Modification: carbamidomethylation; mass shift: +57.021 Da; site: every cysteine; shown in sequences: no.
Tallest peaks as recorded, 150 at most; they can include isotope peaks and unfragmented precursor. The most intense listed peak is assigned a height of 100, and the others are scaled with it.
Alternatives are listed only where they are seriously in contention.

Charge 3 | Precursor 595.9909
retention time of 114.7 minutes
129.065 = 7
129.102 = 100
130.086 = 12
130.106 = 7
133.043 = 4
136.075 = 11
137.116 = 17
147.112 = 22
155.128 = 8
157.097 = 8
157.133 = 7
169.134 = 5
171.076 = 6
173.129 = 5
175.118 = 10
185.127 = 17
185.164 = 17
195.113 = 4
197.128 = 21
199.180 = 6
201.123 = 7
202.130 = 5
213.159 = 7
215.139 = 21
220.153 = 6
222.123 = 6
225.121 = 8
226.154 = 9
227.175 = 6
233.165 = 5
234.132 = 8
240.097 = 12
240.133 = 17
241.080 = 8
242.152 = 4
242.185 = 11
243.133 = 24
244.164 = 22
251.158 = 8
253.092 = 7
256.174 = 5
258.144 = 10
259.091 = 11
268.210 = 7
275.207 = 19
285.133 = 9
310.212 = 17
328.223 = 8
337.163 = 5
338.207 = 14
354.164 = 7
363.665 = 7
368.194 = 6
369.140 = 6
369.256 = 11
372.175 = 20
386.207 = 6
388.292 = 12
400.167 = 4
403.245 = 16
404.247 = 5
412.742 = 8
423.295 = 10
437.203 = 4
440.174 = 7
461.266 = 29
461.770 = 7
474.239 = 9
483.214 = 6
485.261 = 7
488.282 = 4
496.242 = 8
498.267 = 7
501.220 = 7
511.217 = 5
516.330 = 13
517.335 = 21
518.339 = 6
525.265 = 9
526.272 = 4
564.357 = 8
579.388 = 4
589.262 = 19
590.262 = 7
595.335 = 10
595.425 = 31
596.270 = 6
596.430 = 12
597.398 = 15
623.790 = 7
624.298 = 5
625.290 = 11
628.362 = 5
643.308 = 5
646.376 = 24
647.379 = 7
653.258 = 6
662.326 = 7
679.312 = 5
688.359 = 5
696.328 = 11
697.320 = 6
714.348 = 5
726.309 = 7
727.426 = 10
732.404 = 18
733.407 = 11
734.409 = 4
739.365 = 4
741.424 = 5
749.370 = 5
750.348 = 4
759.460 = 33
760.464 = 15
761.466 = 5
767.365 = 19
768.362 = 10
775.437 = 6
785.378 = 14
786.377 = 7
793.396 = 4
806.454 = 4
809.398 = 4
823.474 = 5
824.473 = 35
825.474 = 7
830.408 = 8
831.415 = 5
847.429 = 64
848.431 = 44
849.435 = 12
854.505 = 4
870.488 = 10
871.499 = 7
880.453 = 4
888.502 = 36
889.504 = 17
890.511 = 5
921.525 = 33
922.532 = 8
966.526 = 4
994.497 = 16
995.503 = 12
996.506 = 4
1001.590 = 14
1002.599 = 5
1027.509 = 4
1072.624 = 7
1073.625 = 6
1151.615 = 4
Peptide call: Q(+0.98)KQQEAALELEELKK (95%)
Chemical formula: C77H132N20O28
Calculated monoisotopic mass: 1784.9520 Da
Bonds covered: 12 of 14
Measured neutral mass: 1784.951 Da
Peak assignments:
129.102  y1-H2O
888.502  y7
759.460  y6
646.376  y5
147.112  y1
517.335  y4
372.175  internal ELE
767.365  b7-H2O
275.207  y2
889.504  y7 iso1
240.133  b2-H2O
760.464  y6 iso1
785.378  b7
1001.590  y8
130.086  y1-NH3
388.292  y3
696.328  b6-H2O
625.290  b5-H2O
870.488  y7-H2O
258.144  b2
354.164  internal ELE-H2O
647.379  y5 iso1
501.220  internal ELEE
485.261  internal LELE
130.106  y1-H2O iso1
1072.624  y9
786.377  b7 iso1
871.499  y7-H2O iso1
697.320  b6-NH3
368.194  b3-H2O
1073.625  y9 iso1
386.207  b3
518.339  y4 iso1
890.511  y7 iso2
1002.599  y8 iso1
761.466  y6 iso2
643.308  b5
628.362  y5-H2O
714.348  b6
1027.509  b9
880.453  b8-H2O

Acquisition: The biological material was derived from Homo sapiens. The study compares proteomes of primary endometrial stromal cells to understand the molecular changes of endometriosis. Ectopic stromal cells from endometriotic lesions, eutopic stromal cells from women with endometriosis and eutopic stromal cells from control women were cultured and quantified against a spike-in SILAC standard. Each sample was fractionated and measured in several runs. Recorded for this sample: material: eutopic endometrial stromal cells; clinical group: control (no endometriosis); method: SILAC spike-in standard, Q Exactive LC-MS/MS. Enzyme: trypsin. Ion dissociation was performed by HCD.